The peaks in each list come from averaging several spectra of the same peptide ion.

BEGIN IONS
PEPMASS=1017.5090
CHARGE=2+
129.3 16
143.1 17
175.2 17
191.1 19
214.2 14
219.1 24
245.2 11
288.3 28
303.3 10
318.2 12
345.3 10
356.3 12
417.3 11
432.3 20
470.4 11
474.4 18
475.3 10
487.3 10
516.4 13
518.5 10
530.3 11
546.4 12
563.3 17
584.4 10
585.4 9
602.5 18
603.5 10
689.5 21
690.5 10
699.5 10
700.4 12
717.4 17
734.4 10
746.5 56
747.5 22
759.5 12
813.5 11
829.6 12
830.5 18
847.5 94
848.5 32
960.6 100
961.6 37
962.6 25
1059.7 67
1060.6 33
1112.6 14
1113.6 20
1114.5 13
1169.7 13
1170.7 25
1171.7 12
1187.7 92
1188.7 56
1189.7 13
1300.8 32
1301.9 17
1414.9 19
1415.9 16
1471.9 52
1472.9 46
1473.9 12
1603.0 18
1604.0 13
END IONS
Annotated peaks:
* 175.2 = y1
* 288.3 = y2
* 417.3 = y3
* 474.4 = y4
* 602.5 = y5
* 689.5 = y6
* 746.5 = y7
* 847.5 = y8
* 960.6 = y9
* 1059.7 = y10
* 1187.7 = y11
* 1300.8 = y12
* 1414.9 = y13
* 1471.9 = y14
* 1603.0 = y15
* 219.1 = b2
* 318.2 = b3
* 432.3 = b4
* 563.3 = b5
* 734.4 = b7
* 584.4 = y5-H2O
* 546.4 = b5-NH3
* 717.4 = b7-NH3
* 1170.7 = b11-NH3
* 191.1 = a2
* 829.6 = y8-H2O or b8-H2O
* 830.5 = b8-NH3 or y8-NH3
* 1169.7 = y11-H2O or b11-H2O
* 690.5 = y6 13C
* 747.5 = y7 13C
* 848.5 = y8 13C
* 961.6 = y9 13C
* 1060.6 = y10 13C
* 1171.7 = b11-NH3 13C
* 1188.7 = y11 13C
* 1301.9 = y12 13C
* 1415.9 = y13 13C
* 1472.9 = y14 13C
* 1604.0 = y15 13C
Rank 1: SMVNMGNIQVLTGSQGEIR (firm)
Modified residues: none
Theoretical neutral mass: 2033.0034 Da

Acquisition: Origin (species): Zea mays. These are HCD spectra. Fragment m/z values are accurate only to about 0.5.